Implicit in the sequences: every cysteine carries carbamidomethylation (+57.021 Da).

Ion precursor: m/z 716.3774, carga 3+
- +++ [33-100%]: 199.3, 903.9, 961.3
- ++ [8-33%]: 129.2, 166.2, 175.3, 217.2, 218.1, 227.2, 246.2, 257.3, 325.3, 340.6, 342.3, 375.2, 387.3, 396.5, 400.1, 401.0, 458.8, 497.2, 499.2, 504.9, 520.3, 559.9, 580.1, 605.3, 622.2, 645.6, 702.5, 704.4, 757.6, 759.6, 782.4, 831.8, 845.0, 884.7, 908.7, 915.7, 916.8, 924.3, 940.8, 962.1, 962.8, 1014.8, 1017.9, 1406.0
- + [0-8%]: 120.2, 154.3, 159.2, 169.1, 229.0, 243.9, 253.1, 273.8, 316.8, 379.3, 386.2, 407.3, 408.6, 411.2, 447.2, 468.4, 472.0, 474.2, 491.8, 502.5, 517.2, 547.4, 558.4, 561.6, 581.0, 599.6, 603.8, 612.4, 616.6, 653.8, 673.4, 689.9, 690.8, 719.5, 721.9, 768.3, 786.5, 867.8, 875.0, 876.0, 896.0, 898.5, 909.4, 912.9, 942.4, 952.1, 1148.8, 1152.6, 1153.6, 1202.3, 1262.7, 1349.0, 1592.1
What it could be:
* ILDGSGAEVFSWKPVTAVDR	almost certain
Theoretical neutral mass: 2146.1059 Da
Error: +2.1 ppm
Explained intensity: 34%
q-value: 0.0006
Order not shown by the fragments: G6-V9, S11-W12, P14-D19
Explained peaks: 961.3 is y_18++, 199.3 is a_2, 903.9 is y_17++, 1017.9 is y_19++, 831.8 is y_15++, 757.6 is y_7, 227.2 is b_2, 175.3 is y_1, 580.1 is y_10++, 342.3 is b_3, 387.3 is y_10+++, 379.3 is y_7++, 653.8 is y_11++, 159.2 is immonium W, 120.2 is immonium F, 468.4 is b_5-H2O, 875.0 is y_16++, 1262.7 is b_12

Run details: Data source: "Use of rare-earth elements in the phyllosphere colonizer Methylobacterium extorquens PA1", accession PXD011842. Species sampled: Methylorubrum extorquens PA1. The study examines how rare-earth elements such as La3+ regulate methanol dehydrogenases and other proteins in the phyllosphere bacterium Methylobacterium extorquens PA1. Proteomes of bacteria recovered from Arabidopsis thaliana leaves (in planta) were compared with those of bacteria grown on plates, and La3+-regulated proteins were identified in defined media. The sample: strain: PA1; material: bacterial cells. Cleaved with trypsin. Tandem mass spectra were obtained on Orbitrap Fusion by means of HCD fragmentation. Fragment tolerance: 0.5 m/z.